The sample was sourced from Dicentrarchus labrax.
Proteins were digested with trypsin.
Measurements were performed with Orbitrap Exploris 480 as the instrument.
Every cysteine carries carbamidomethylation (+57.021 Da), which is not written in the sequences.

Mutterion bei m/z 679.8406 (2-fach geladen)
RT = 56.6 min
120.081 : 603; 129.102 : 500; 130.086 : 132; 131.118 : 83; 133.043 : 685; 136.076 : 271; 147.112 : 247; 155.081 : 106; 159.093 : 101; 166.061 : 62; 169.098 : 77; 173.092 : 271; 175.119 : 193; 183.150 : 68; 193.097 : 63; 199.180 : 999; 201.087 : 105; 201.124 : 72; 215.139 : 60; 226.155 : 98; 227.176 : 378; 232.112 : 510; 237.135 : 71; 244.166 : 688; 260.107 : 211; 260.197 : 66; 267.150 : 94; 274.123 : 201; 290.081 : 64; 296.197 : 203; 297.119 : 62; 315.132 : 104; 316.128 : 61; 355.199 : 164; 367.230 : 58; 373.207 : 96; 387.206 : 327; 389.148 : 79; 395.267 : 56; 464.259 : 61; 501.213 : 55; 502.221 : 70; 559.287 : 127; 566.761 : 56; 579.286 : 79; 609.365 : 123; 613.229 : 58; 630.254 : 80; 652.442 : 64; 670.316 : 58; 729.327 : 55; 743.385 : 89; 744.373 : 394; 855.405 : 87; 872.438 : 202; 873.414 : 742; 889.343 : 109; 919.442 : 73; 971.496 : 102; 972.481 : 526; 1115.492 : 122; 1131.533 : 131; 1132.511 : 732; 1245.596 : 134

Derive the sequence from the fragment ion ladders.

A neutral mass of 1357.667 Da follows from the precursor at m/z 679.8406 with charge 2+.

Stepping through the y ions from the C-terminus, beginning from water plus a proton (19.018):
y1 147.112: +128.094 = K
y2 244.166: +97.054 = P
y3 373.207: +129.041 = perhaps E
y4 559.287: +186.080 = W
y6 744.373: +185.086 = a gap, perhaps A + N, or G + Q
y7 873.414: +129.041 = E
y8 972.481: +99.067 = V
y9 1132.511: +160.030 = C(+57.02)
y10 1245.596: +113.085 = L/I
End of the y ladder to MH+: 113.08 = L/I

b series, reading in from the N-terminus, initial value a proton (1.007):
b2 227.176: +226.169 = perhaps L/I + L/I
b3 387.206: +160.030 = C(+57.02)

That gives LLCVE[185.086 Da]W[129.041 Da]PK; these steps do not settle the rest. L is written for L/I.

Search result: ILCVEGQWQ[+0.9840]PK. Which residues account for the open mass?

185.086 = GQ (calculated 185.080)
129.041 = Q[+0.9840] (calculated 129.043)
Calculated mass 1357.670 Da; observed 1357.667 Da.

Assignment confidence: 0.99
Fragment ions:
- y1-H2O, 129.102
- y1-NH3, 130.086
- immonium C(cam), 133.043
- y1, 147.112
- immonium W, 159.093
- a2, 199.180
- y2-H2O, 226.155
- b2, 227.176
- internal-CV-CO, 232.112
- y2, 244.166
- internal-CV, 260.107
- internal-LC, 274.123
- internal-EGQ-H2O, 297.119
- internal-EGQ, 315.132
- internal-WQ[+0.9840], 316.128
- y3-H2O, 355.199
- y3, 373.207
- b3, 387.206
- internal-CVE, 389.148
- internal-EGQW, 501.213
- y4, 559.287
- y9++, 566.761
- y5-NH3, 670.316
- y6, 744.373
- y7-H2O, 855.405
- y7, 873.414
- y8, 972.481
- y9-NH3, 1115.492
- y9, 1132.511
- y10, 1245.596